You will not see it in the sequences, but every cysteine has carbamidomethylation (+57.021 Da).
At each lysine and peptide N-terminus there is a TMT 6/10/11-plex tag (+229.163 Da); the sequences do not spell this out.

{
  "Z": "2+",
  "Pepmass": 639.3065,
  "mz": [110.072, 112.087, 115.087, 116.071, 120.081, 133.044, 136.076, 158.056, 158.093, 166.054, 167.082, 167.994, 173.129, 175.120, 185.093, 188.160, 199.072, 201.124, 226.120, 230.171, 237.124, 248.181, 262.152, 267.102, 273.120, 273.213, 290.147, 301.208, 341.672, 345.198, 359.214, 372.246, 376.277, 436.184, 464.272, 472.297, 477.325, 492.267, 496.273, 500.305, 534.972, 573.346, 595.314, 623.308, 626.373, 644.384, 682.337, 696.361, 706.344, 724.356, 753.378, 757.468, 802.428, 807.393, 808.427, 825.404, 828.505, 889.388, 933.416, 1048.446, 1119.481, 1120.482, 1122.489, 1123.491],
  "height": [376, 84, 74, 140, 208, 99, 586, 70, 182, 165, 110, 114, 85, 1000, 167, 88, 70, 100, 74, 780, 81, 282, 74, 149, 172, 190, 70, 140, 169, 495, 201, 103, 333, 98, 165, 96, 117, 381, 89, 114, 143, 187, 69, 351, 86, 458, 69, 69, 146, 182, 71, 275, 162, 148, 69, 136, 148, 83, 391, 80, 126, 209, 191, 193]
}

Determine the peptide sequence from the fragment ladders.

The precursor appears at m/z 639.3065 with charge 2+; its neutral mass is 1276.598 Da.

y ladder, starting at 19.018 for water plus a proton, read from the C-terminus:
y1 175.120: +156.102 = R
y2 290.147: +115.027 = a gap consistent with D
y? 933.416: +643.269 = a stretch of undetermined residues
Last y ion to MH+: 344.19 = D with the terminal +229.16

With a proton (1.007) as the starting point, the b ladder from the N-terminus reads:
b1 345.198: +344.191 = D with the terminal +229.16
b2 492.267: +147.069 = F
b3 623.308: +131.041 = M
b4 724.356: +101.048 = T
b5 825.404: +101.048 = T
Final b -> MH+ less water: 434.19 = a stretch of undetermined residues

Joining the ladders at b 825.404 and y 290.147: 163.06 = Y

The steps fix DFMTTY[115.027]R, where a mass stands for residues that they leave open.

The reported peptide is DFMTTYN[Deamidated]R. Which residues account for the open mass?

Gap 115.027 -> N[Deamidated] (115.027)
The whole peptide comes to 1276.596 Da, against 1276.598 measured.

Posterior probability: 99%
Peak labels:
- 112.09: imm(R-NH3)
- 120.08: imm(F)
- 136.08: imm(Y)
- 158.09: y1-NH3
- 175.12: y1
- 230.17: tag ion
- 273.12: y2-NH3
- 290.15: y2
- 345.20: b1
- 436.18: y3-NH3
- 464.27: a2
- 492.27: b2
- 595.31: a3
- 623.31: b3
- 696.36: a4
- 706.34: b4-H2O
- 724.36: b4
- 807.39: b5-H2O
- 825.40: b5
- 933.42: y7